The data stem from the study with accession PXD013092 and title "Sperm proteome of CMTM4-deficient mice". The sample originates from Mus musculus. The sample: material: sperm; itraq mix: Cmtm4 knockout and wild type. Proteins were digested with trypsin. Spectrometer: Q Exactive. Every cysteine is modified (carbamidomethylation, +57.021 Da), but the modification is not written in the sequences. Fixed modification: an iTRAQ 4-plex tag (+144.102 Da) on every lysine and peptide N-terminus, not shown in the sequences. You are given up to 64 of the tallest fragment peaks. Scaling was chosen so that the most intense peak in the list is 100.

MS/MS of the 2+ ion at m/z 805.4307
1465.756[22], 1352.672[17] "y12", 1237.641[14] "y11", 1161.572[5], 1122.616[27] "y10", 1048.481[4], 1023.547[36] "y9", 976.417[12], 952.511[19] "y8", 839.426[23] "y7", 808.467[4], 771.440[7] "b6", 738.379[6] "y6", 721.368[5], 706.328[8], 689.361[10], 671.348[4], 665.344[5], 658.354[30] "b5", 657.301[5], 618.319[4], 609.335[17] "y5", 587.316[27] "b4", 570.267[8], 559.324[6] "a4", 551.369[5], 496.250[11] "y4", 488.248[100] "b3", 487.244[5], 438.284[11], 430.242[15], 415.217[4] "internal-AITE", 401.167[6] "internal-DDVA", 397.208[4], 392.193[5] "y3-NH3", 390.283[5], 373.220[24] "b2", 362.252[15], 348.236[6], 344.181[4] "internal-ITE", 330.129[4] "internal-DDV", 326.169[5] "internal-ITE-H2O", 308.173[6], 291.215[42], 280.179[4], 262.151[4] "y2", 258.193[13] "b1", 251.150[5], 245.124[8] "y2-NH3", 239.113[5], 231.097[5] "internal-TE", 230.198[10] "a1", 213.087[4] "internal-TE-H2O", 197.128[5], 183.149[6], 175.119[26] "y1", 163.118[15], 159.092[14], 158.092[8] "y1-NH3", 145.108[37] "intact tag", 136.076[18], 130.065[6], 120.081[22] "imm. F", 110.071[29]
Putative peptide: LDDVAITELSFSR [0.99]
PTMs: only the fixed ones; Molecular formula: C68[13C]3H116N17[15N]O24; Matched intensity: 63%; From protein: Prohibitin-2 (Phb2, O35129); Position in protein: 179-191; Stretches of unproven order: S10-F11